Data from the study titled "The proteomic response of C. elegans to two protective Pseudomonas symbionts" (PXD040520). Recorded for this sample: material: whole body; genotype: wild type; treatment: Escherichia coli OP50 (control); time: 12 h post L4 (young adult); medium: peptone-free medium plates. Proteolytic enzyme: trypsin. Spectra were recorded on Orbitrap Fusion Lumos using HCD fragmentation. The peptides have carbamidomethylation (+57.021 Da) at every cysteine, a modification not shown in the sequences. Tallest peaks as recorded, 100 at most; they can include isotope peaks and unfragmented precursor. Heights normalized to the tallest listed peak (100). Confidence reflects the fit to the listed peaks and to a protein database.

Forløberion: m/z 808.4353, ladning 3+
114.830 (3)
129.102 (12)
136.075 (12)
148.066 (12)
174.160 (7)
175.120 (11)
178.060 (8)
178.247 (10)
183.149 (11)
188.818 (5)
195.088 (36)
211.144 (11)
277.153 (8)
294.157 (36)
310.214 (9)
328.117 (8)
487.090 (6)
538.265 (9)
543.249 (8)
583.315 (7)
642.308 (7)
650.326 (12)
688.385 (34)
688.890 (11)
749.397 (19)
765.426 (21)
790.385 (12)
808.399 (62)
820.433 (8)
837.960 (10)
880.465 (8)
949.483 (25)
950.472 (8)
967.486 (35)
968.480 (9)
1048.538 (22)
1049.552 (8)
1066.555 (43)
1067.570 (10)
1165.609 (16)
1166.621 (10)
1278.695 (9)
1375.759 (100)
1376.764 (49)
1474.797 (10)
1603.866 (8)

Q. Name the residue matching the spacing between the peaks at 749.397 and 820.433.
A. The residue mass of alanine (A) is 71.037, which matches the gap of 71.036.

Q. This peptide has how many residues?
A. Residue count: 22.

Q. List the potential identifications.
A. GHVIDQVAEVPLVVSDKVESFR 99%

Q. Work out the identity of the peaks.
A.
y12	1375.759
y12 iso1	1376.764
y9	1066.555
b3	294.157
b2	195.088
y8	967.486
y12^2+	688.385
b9	949.483
b10	1048.538
y6	765.426
b7	749.397
y10	1165.609
b6	650.326
y1	175.120
int PL-CO	183.149
y12^2+ iso1	688.890
int PL	211.144
y10 iso1	1166.621
y15^2+	837.960
y4	538.265
int VPL	310.214
y11	1278.695
y8-NH3	950.472
y7	880.465
b8	820.433
y14	1603.866
y10^2+	583.315

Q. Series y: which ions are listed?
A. y1, y4, y6, y7, y8, y9, y10, y11, y12, y14 and y15.

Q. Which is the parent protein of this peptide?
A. Large ribosomal subunit protein uL4 (rpl-4, O02056), residues 140 to 161.

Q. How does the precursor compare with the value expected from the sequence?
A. Theoretical m/z 808.4358; mass error -0.6 ppm.